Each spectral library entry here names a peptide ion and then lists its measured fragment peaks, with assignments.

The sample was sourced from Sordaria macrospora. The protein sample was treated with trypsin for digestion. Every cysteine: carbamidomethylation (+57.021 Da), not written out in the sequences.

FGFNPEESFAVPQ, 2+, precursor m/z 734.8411
120.08 4 imm. F;
130.05 4 y1-NH3;
136.08 6;
147.08 20 y1;
159.09 6;
199.11 1;
227.10 11 y2-NH3;
235.14 7;
244.13 100 y2;
255.15 1;
260.20 3;
262.12 1 internal FN;
263.14 1;
272.18 2;
343.20 2 y3;
352.16 1 b3;
356.15 9 internal PEE;
425.17 1;
443.18 2 internal PEES;
466.21 2 b4;
470.19 1 internal NPEE;
486.29 7;
572.23 2;
590.24 1 internal PEESF;
628.27 1;
643.27 2;
661.28 4 internal PEESFA;
675.28 2 b6-NH3;
705.86 1;
760.35 2 y7-NH3;
775.32 1;
804.32 1 b7-NH3;
821.35 2 b7;
890.37 1 b8-H2O;
908.38 1 b8;
925.44 3;
966.48 1;
1108.45 2;
1126.48 3 b10
Match probability: 99%

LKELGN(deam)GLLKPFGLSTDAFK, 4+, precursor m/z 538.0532
161.09 9 internal ST-CO;
171.08 6 internal ST-H2O;
171.11 5 internal LG;
173.06 5 internal GN(deam);
189.09 12 internal ST;
196.41 9;
197.13 7;
197.16 6;
199.18 8;
215.14 9;
217.13 31 internal PF-CO;
233.13 5;
240.13 7 internal KE-H2O;
242.19 24 b2;
245.13 15 internal PF;
258.14 6 internal KE;
284.16 15;
286.14 8 internal LGN(deam);
288.12 8 internal TDA;
294.18 26 y2;
302.15 21 internal PFG;
304.11 5 internal STD;
365.22 33 y3;
371.23 16 b3;
375.15 13 internal STDA;
385.22 6;
387.24 8;
399.22 10 internal N(deam)GLL;
415.24 6 internal PFGL;
428.25 9 internal KELG;
430.24 20 internal KPFG;
456.24 9;
480.24 38 y4;
525.26 8;
541.33 8 b5;
541.78 6 y10²⁺;
543.33 6;
581.29 38 y5;
632.31 5;
638.35 6 b6-H2O;
660.39 13;
661.39 24;
668.32 100 y6;
685.40 6;
713.38 16 b7;
747.93 7;
773.47 6;
774.48 21;
781.42 5 y7;
798.47 5 a8;
808.45 9 b8-H2O;
815.49 5;
826.47 15 b8;
827.46 9;
838.42 25 y8;
885.47 5;
887.56 17;
939.55 20 b9;
956.58 5;
985.50 12 y9;
1059.68 6;
1064.53 8 y10-H2O;
1082.55 67 y10;
1124.66 9
Match probability: 95%

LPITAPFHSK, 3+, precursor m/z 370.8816
84.08 13 imm. K-NH3;
86.10 73 imm. L/I;
110.07 22 imm. H;
120.08 100 imm. F;
129.10 12 y1-H2O;
130.09 4 y1-NH3;
142.12 3;
145.10 18 internal TA-CO;
147.11 8 y1;
173.09 12 internal TA;
183.15 74 a2;
187.14 7 internal IT-CO;
191.12 5;
196.65 2;
197.13 5 internal IT-H2O;
211.14 22 b2;
213.09 3;
215.14 6 internal IT;
219.11 2;
225.10 6 internal HS;
234.14 9 y2;
239.11 2;
243.11 2;
267.15 10;
268.16 6;
285.01 7;
285.13 2 internal FH;
292.14 3;
294.18 25 internal PIT-H2O;
299.16 2 y5-H2O²⁺;
308.17 20 y5²⁺;
310.15 2;
312.19 9 internal PIT;
332.13 2;
333.19 10 y9³⁺;
343.68 4 y6²⁺;
350.14 2;
353.19 8 y3-H2O;
355.07 10;
365.22 5;
382.19 6 internal PFH;
383.23 9 internal PITA;
409.21 2;
433.26 2;
469.22 2 internal PFHS;
487.23 2;
500.26 2 y4-H2O;
506.26 13;
518.27 10 y4;
522.23 5;
529.35 2;
554.27 2;
597.31 6 y5-H2O;
615.32 59 y5;
625.31 3;
641.30 2;
659.32 2;
668.35 2 y6-H2O;
669.30 3;
686.36 19 y6;
745.37 2;
769.39 2 y7-H2O;
787.41 43 y7;
900.49 6 y8
Match probability: 99%